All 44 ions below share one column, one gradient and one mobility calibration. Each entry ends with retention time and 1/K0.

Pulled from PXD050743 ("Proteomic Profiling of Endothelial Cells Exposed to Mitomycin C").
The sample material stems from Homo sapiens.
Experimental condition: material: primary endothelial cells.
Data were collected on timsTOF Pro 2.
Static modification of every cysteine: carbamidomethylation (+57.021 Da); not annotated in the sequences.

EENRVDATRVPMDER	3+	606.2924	12.2	0.878
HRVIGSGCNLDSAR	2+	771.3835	8.5	1.008
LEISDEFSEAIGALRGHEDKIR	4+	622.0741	50.2	0.893
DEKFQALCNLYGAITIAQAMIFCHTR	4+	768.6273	63.9	0.974
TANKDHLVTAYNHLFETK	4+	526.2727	24.1	0.857
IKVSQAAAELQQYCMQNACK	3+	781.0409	30.5	0.933
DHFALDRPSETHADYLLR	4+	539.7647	27.3	0.873
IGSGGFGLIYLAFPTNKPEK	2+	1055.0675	56.8	1.328
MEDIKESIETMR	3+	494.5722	23.7	0.799
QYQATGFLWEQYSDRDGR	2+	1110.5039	37.2	1.269
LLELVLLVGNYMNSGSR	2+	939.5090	62.6	1.234
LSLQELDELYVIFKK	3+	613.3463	60.3	0.859
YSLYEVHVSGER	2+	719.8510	22.0	1.002
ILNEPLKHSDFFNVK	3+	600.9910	31.5	0.906
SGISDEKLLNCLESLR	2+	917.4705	48.5	1.200
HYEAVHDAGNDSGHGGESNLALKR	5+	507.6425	9.4	0.840
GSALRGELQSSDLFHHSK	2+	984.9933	19.8	1.200
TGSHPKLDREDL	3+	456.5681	10.1	0.735
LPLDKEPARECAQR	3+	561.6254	10.0	0.866
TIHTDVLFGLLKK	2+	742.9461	44.2	1.053
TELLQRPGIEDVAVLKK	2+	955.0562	32.1	1.217
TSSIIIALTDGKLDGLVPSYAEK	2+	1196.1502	58.3	1.397
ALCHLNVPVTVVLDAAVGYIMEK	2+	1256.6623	63.2	1.369
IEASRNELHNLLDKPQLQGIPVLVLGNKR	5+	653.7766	49.4	0.936
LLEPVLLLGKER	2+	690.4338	45.9	1.075
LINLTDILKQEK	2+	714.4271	47.4	1.066
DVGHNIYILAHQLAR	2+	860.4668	43.7	1.156
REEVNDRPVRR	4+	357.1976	5.8	0.696
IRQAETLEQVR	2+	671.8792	11.8	0.981
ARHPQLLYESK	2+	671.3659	10.2	0.958
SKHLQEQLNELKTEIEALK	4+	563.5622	42.5	0.880
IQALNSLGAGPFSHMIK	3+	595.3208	46.0	0.865
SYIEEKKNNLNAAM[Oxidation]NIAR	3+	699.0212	45.1	0.888
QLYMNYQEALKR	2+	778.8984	25.4	1.080
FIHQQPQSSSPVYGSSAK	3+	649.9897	12.3	0.861
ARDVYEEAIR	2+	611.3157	12.8	0.928
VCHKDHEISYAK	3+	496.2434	6.2	0.836
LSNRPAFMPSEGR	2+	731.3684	17.3	1.004
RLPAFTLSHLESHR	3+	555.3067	24.2	0.871
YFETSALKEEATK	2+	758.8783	17.8	1.079
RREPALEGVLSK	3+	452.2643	15.8	0.758
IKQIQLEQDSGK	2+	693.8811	12.2	1.013
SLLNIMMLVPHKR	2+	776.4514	51.2	1.104
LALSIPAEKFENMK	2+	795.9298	39.0	1.142